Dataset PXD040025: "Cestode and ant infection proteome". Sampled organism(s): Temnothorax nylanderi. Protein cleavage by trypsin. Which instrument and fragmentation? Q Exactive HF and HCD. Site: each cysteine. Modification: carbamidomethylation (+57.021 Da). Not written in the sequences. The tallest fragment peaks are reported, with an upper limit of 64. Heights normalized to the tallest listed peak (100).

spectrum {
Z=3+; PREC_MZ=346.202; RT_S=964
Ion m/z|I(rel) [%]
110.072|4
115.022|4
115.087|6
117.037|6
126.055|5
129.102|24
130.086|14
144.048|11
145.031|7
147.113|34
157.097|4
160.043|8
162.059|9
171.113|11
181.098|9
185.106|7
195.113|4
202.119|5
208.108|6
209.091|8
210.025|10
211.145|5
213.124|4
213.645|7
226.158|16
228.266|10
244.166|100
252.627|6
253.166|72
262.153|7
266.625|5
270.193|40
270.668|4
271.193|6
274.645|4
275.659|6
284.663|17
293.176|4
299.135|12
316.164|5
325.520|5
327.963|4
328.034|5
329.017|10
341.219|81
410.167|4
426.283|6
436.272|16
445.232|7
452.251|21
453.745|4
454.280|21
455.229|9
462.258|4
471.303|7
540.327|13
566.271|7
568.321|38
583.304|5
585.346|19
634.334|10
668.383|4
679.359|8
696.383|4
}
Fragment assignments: 147.113 (y1 +K), 244.166 (y2 +P), 341.219 (y3 +P), 171.113 (y3^2), 462.258 (y8^2), 270.193 (b2 +IR), 454.280 (b4 +PS), 568.321 (b5 +N), 284.663 (b5^2), 696.383 (b6 +Q), 129.102 (y1-H2O), 130.086 (y1-NH3), 452.251 (y4-NH3), 453.745 (y8-NH3^2), 253.166 (b2-NH3), 436.272 (b4-H2O), 275.659 (b5-H2O^2), 679.359 (b6-NH3), 426.283 (a4), 540.327 (a5), 668.383 (a6), 195.113 (PP internal), 299.135 (PSN internal)
Proposed peptides: {"IRPSNQPPK": 0.99}
Modified residues: none
Molecular formula: C45H77N15O13
Theoretical neutral mass: 1035.5825 Da
Matched intensity: 66%
Protein match: Uncharacterized protein LOC112451574 isoform X1 (LOC112451574, A0A6J1PCJ4)
Residues: 34-42
Measured neutral mass: 1035.584 Da
Stretches of unproven order: P3-S4